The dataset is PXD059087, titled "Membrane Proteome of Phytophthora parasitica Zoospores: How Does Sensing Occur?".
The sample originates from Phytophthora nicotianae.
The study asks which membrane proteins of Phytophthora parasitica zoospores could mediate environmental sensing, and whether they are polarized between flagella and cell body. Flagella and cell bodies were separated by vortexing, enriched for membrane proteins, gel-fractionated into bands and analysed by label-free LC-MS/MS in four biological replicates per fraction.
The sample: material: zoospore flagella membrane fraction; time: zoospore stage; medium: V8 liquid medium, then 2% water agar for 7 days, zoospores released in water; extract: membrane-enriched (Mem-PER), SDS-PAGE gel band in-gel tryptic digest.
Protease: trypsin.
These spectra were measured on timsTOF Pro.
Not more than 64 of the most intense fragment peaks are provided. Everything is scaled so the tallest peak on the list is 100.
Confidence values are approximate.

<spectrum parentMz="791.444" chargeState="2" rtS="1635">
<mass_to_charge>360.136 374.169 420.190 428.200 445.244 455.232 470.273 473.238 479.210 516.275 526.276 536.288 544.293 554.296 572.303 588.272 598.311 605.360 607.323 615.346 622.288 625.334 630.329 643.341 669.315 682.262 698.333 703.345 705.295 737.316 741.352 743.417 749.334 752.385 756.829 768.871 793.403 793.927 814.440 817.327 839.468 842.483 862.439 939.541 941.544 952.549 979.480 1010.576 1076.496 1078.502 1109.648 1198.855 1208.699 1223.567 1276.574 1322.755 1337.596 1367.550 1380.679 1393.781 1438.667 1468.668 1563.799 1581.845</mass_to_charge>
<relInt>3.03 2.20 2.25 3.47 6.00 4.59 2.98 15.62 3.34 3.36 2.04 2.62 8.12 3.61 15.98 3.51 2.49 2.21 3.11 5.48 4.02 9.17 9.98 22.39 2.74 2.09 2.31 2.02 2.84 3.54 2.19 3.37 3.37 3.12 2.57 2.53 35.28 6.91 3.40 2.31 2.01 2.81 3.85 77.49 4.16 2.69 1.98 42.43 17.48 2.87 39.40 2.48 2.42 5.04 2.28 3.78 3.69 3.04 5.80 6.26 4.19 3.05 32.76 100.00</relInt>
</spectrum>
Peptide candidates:
1. TSAGGVVAPVLNQVNR	almost certain, 99%
Modified residues: none
Formula: C67H116N22O22
Share of listed intensity explained: 47%
Backbone bonds with an ion: 9 of 15
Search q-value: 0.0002
Interpreted peaks: y5 = 630.329 | y6 = 743.417 | y7 = 842.483 | y8 = 939.541 | y8 2+ = 470.273 | y9 = 1010.576 | y10 = 1109.648 | y11 = 1208.699 | y13 = 1322.755 | y14 = 1393.781 | b5 = 374.169 | b6 = 473.238 | b7 = 572.303 | b8 = 643.341 | b10 = 839.468 | b11 = 952.549 | b6-H2O = 455.232 | b7-H2O = 554.296 | b8-H2O = 625.334 | a6 = 445.244 | a8 = 615.346